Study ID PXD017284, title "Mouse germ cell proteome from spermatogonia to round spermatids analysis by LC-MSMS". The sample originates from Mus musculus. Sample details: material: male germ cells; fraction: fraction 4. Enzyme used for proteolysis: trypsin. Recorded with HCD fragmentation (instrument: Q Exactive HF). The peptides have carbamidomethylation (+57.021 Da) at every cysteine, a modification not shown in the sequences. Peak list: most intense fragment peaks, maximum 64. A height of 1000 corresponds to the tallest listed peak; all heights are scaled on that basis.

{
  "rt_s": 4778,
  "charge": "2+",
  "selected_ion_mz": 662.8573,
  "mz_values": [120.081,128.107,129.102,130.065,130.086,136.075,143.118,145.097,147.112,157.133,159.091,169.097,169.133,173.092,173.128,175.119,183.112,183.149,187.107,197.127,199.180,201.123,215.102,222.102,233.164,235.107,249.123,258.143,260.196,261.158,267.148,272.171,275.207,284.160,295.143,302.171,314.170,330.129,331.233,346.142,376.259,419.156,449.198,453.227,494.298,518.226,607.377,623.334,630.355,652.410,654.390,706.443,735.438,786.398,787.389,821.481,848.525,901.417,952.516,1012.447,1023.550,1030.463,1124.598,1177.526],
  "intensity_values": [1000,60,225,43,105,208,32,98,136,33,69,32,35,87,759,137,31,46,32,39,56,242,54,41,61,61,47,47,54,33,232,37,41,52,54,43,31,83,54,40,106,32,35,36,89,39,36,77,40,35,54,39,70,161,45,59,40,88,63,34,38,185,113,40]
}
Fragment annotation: y1 at 147.112, y2 at 275.207, y6 at 735.438, y7 at 848.525, b2 at 215.102, b3 at 330.129, y1-18 at 129.102, y1-17 at 130.086, a2 at 187.107, internal-LAE at 314.170, immonium F at 120.081
Top candidate: VN(+0.98)DFLAEIFKK, medium
Precursor neutral mass: 1323.700 Da